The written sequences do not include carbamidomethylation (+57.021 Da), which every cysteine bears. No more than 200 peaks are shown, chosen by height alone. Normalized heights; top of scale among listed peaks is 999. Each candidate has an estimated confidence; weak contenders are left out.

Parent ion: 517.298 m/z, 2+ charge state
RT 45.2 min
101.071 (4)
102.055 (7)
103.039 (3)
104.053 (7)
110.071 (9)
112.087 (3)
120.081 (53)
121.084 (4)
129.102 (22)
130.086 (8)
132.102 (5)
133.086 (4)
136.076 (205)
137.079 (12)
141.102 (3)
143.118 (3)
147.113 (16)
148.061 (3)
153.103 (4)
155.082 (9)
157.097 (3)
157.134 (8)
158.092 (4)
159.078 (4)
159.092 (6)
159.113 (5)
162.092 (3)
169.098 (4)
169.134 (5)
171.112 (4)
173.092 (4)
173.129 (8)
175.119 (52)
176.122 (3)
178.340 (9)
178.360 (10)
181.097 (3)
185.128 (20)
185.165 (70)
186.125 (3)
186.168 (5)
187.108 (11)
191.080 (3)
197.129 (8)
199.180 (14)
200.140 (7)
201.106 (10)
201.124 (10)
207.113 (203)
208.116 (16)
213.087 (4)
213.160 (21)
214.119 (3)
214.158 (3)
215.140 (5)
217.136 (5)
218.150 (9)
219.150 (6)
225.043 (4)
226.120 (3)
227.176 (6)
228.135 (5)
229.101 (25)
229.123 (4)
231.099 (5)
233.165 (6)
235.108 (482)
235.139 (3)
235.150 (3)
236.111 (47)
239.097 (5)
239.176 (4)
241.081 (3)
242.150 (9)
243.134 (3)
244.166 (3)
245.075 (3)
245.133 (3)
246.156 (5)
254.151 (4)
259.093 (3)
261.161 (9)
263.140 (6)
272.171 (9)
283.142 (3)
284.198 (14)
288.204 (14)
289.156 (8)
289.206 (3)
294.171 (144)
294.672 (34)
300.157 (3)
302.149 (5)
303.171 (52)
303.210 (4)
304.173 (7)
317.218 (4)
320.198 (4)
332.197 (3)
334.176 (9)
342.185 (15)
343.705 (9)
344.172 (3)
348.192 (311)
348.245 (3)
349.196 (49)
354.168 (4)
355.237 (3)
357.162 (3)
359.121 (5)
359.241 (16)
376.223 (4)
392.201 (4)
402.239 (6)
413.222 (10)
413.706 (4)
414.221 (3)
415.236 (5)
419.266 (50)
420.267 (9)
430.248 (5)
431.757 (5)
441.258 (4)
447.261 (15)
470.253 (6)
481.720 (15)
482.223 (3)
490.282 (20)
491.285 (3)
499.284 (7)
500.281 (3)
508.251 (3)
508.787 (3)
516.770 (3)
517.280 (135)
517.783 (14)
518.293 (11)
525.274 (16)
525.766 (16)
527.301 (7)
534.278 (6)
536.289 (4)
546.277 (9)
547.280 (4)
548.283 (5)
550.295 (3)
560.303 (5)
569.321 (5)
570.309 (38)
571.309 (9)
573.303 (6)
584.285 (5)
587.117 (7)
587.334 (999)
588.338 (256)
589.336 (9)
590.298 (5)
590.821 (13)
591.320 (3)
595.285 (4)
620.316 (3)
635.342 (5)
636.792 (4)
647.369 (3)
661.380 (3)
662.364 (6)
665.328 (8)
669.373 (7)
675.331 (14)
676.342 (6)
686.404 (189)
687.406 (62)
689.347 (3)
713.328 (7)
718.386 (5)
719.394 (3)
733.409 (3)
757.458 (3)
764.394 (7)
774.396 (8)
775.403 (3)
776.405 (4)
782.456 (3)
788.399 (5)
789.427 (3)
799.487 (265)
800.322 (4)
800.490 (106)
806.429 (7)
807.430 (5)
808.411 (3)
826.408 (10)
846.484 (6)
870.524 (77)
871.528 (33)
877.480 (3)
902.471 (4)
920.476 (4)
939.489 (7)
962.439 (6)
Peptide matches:
1. YALVPMIAR (0.99)
PTMs: none
Molecular formula: C48H80N12O11S
Calculated mass: 1032.5790 Da
Share of listed intensity explained: 79%
Cleavages seen: 8 of 8
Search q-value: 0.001
Observed mass: 1032.581 Da
Cleavage: one end was not made by the enzyme
Order taken from the database: none
Peak annotations:
104.053	immonium M
112.087	immonium R-NH3
136.076	immonium Y
137.079	immonium Y 13C
157.134	int(AL-CO)
158.092	y1-NH3
169.134	int(VP-CO)
175.119	y1
176.122	y1 13C
185.128	int(AL)
185.165	int(LV-CO)
186.168	int(LV-CO) 13C
197.129	int(VP)
201.106	int(PM-CO)
207.113	a2
208.116	a2 13C
213.160	int(LV)
217.136	int(MI-CO)
229.101	int(PM)
235.108	b2
236.111	b2 13C
245.133	int(MI)
246.156	y2
284.198	int(ALV)
294.171	y5++
294.672	y5++ 13C
320.198	a3
342.185	int(PMI)
343.705	y6++
348.192	b3
349.196	b3 13C
359.241	y3
413.222	int(PMIA)
414.221	int(PMIA) 13C
419.266	a4
420.267	a4 13C
447.261	b4
490.282	y4
491.285	y4 13C
508.787	parent-NH3++
570.309	y5-NH3
571.309	y5-NH3 13C
587.334	y5
588.338	y5 13C
589.336	y5 13C2
669.373	y6-NH3
686.404	y6
687.406	y6 13C
782.456	y7-NH3
799.487	y7
800.490	y7 13C
870.524	y8
871.528	y8 13C

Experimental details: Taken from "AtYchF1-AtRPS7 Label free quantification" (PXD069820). Sample organism: Arabidopsis thaliana. Sample conditions: material: whole seedlings; time: 11 days old. Digestion: trypsin. Mass spectrometer Orbitrap Fusion Lumos, fragmentation HCD.